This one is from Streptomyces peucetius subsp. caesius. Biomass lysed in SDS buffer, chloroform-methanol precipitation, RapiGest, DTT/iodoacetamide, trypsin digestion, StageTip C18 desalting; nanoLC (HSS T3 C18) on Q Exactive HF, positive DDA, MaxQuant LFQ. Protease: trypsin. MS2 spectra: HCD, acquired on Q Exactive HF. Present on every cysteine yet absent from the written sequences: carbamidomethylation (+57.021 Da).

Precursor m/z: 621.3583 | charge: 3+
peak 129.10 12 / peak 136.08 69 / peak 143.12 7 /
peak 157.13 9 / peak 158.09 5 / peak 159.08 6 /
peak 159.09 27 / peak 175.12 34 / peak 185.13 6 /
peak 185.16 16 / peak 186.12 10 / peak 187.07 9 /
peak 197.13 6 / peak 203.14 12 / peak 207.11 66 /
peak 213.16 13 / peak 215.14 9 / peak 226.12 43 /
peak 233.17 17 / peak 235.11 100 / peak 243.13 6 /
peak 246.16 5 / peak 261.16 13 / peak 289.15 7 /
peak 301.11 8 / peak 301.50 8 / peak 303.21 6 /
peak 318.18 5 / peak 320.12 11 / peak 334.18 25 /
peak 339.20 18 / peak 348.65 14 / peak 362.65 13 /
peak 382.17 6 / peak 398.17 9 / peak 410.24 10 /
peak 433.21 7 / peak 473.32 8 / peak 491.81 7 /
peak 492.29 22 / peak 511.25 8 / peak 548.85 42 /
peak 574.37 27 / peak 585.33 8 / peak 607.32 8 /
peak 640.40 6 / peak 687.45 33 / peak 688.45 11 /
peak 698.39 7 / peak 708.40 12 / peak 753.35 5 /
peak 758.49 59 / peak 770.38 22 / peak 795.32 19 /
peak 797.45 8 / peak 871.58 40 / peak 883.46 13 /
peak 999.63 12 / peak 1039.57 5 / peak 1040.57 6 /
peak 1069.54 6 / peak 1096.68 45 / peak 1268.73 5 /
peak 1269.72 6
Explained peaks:
y1 +R: 175.12
y2 +K: 303.21
y4 +AV: 473.32
y5 +T: 574.37
y6 +L: 687.45
y7 +A: 758.49
y8 +L: 871.58
y9 +Q: 999.63
y10 +P: 1096.68
y10(2+): 548.85
y12 +GD: 1268.73
y13(2+) +F: 708.40
b2 +YA: 235.11
b3 +V: 334.18
y1-NH3: 158.09
y9-NH3(2+): 491.81
a2: 207.11
int(LA-CO): 157.13
int(LA): 185.13
int(VL-CO): 185.16
int(LT-H2O): 197.13
int(VL): 213.16
int(LT): 215.14
int(PQ): 226.12
int(LF-CO): 233.17
int(LF): 261.16
int(LFG): 318.18
int(FGD): 320.12
int(PQL): 339.20
int(GDPQ): 398.17
int(PQLA): 410.24
int(LFGD): 433.21
imm(Y): 136.08
Best candidate: YAVLFGDPQLALTAVKR
Conf.: 0.99
Modified residues: none | Chemical formula: C87H140N22O23 | Monoisotopic mass: 1861.0462 Da | Bonds covered: 13 of 16 | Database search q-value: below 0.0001 | Precursor neutral mass: 1861.053 Da